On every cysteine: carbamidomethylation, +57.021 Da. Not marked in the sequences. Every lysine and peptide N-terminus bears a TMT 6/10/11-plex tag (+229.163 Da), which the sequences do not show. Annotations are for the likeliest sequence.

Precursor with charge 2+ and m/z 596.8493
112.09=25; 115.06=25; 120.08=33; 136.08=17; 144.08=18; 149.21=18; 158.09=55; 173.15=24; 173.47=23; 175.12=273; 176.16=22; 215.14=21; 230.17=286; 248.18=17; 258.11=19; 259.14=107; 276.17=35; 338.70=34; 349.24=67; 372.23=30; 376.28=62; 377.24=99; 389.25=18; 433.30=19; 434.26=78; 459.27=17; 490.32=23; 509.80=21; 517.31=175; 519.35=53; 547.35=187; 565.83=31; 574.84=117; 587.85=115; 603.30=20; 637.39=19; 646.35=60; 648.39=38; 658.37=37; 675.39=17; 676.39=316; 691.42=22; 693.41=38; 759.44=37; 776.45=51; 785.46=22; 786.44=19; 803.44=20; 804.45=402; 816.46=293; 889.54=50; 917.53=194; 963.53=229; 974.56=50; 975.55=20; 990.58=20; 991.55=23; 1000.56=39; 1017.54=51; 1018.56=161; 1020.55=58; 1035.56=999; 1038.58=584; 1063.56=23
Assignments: 112.09 imm R-NH3; 120.08 imm F; 158.09 y1-NH3; 175.12 y1; 215.14 internal-LT; 230.17 whole tag; 258.11 internal-EQ; 259.14 y2-NH3; 276.17 y2; 349.24 a1; 372.23 y3-NH3; 377.24 b1; 389.25 y3; 434.26 b2; 517.31 y4; 519.35 a3; 547.35 b3; 587.85 p-H2O(2+); 646.35 y5; 648.39 a4; 658.37 b4-H2O; 676.39 b4; 759.44 y6; 776.45 a5; 786.44 b5-H2O; 804.45 b5; 816.46 y7; 889.54 a6; 917.53 b6; 1000.56 b7-H2O
Potential peptides:
1. FGIEQLTR [confident, 99%]
PTMs: only the fixed ones
Calculated mass: 1191.6815 Da
Precursor mass error: +2.2 ppm
Share of listed intensity explained: 53%
Backbone bonds with an ion: 7 of 7
Source protein: ACT domain-containing protein (CHLRE_01g055453v5, A0A2K3E8D8)
Species: Chlamydomonas reinhardtii

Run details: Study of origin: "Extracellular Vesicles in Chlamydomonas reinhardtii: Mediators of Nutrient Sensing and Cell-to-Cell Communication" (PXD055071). Sampled organism(s): Chlamydomonas reinhardtii. Conditions of this sample: material: extracellular vesicles from culture medium. The peptides result from digestion with trypsin. Instrument and fragmentation method: Orbitrap Fusion, HCD.